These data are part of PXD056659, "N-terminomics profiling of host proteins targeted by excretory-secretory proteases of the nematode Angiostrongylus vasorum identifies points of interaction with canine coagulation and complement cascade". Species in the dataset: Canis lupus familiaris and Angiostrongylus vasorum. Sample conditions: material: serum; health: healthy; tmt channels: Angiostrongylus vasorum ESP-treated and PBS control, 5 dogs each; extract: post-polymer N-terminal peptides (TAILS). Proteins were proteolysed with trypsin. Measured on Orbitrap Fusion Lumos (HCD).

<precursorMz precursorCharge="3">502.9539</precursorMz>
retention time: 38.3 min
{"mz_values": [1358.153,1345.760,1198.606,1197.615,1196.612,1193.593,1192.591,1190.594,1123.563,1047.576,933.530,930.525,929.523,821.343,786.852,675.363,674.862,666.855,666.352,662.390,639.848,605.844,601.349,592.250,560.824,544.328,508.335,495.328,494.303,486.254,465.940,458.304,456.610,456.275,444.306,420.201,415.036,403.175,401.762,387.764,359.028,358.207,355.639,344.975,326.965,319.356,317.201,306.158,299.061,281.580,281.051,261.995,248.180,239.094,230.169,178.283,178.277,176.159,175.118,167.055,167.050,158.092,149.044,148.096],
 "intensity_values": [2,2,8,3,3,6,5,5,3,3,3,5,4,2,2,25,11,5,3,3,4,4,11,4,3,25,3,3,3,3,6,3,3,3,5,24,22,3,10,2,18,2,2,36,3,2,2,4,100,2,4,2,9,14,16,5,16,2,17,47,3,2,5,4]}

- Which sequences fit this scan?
    (tmt)-SQK(tmt)IGDNMR [99%]

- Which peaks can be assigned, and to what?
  [(175.118, "y1+ +R"), (306.158, "y2+ +M"), (420.201, "y3+ +N"), (592.250, "y5+ +GD"), (317.201, "b1+ +(tmt)-S"), (401.762, "b3++ +QK(tmt)"), (458.304, "b4++ +I"), (544.328, "b6++ +GD"), (601.349, "b7++ +N"), (158.092, "y1-NH3+"), (403.175, "y3-NH3+"), (230.169, "whole tag")]